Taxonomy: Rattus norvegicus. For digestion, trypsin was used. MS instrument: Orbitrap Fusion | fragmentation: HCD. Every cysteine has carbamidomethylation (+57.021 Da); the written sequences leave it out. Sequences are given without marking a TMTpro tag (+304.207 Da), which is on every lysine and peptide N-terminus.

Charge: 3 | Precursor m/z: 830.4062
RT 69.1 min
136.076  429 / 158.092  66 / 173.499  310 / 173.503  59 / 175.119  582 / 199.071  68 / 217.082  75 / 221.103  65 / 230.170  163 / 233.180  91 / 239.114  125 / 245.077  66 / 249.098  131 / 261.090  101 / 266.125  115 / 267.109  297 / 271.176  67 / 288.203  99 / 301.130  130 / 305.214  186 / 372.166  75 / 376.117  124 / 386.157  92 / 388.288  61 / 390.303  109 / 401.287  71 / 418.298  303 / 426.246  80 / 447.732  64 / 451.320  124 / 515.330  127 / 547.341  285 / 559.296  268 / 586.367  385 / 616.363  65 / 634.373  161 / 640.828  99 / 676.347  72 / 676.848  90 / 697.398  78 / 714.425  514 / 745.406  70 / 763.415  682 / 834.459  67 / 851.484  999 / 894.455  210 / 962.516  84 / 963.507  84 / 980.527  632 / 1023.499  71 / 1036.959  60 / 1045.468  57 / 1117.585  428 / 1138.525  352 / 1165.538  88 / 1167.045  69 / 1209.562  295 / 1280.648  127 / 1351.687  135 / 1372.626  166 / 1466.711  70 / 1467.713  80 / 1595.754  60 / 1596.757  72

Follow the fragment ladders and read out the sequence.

In neutral form, the 3+ precursor at m/z 830.4062 has a mass of 2488.197 Da.

y series, read from the C-terminus, beginning at water plus a proton (19.018):
y1 175.119: +156.101 = R
y2 288.203: +113.084 = L/I
y3 401.287: +113.084 = L/I
y4 515.330: +114.043 = N
y5 586.367: +71.037 = A
y6 714.425: +128.058 = Q
y7 851.484: +137.059 = H
y8 980.527: +129.043 = E
y9 1117.585: +137.058 = H
y10 1280.648: +163.063 = Y
y11 1351.687: +71.039 = A
y12 1466.711: +115.024 = D
y13 1595.754: +129.043 = E
Mass difference, last y ion to MH+: 893.45 = a gap of unknown composition

b ladder as read from the N-terminus, with a proton (1.007) as the base:
b1 418.298: +417.291 = L/I with the terminal +304.21
b2 547.341: +129.043 = E
b3 634.373: +87.032 = S
b4 763.415: +129.042 = E
b5 894.455: +131.040 = M
b6 1023.499: +129.044 = E
b7 1138.525: +115.026 = D
b8 1209.562: +71.037 = A
b9 1372.626: +163.064 = Y

The matching peptide is LESEMEDAYHEHQANLLR; 2488.198 Da is its calculated mass. Note that the steps do not separate L from I.

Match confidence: very high
Ion assignments: 136.076 = Y immonium | 158.092 = y1-NH3 | 175.119 = y1 | 199.071 = int. ES-H2O | 217.082 = int. ES | 239.114 = int. HE-CO | 245.077 = int. ED | 249.098 = int. HE-H2O | 261.090 = int. EM | 266.125 = int. HQ | 267.109 = int. HE | 271.176 = y2-NH3 | 288.203 = y2 | 301.130 = int. YH | 305.214 = whole tag | 372.166 = int. AYH | 376.117 = int. MED | 390.303 = a1 | 401.287 = y3 | 418.298 = b1 | 426.246 = y7++ | 515.330 = y4 | 547.341 = b2 | 559.296 = y9++ | 586.367 = y5 | 616.363 = b3-H2O | 634.373 = b3 | 640.828 = y10++ | 676.347 = y11++ | 676.848 = y11++ isotope | 697.398 = y6-NH3 | 714.425 = y6 | 745.406 = b4-H2O | 763.415 = b4 | 834.459 = y7-NH3 | 851.484 = y7 | 894.455 = b5 | 962.516 = y8-H2O | 963.507 = y8-NH3 | 980.527 = y8 | 1023.499 = b6 | 1117.585 = y9 | 1138.525 = b7 | 1209.562 = b8 | 1280.648 = y10 | 1351.687 = y11 | 1372.626 = b9 | 1466.711 = y12 | 1467.713 = y12 isotope | 1595.754 = y13 | 1596.757 = y13 isotope